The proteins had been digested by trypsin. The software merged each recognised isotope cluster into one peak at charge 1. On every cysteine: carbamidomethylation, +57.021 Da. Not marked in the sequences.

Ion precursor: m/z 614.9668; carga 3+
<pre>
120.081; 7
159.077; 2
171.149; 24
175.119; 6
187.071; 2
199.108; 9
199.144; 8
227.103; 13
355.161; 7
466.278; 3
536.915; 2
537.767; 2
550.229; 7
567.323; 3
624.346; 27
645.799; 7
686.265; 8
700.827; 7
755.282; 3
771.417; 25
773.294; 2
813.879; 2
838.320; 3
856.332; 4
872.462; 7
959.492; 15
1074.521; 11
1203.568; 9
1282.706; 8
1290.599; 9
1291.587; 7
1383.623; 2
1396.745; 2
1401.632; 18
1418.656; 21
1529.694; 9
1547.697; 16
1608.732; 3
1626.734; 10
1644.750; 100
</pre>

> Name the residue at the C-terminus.
Arginine, symbol R.

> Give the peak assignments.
[(175.119, "y1"), (466.278, "y3"), (567.323, "y4"), (624.346, "y5"), (771.417, "y6"), (872.462, "y7"), (959.492, "y8"), (1074.521, "y9"), (537.767, "y9++"), (1203.568, "y10"), (1290.599, "y11"), (645.799, "y11++"), (1418.656, "y12"), (1547.697, "y13"), (1644.750, "y14"), (199.144, "b2"), (1401.632, "y12-NH3"), (700.827, "y12-H2O++"), (1529.694, "y13-H2O"), (1626.734, "y14-H2O"), (813.879, "y14-H2O++"), (171.149, "a2"), (159.077, "internal-GT"), (199.108, "internal-PE-CO"), (227.103, "internal-PE"), (355.161, "internal-PEQ"), (686.265, "internal-PEQSED"), (120.081, "immonium F")]

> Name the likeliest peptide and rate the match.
{"VVPEQSEDSTFGTYKR": "very strong"}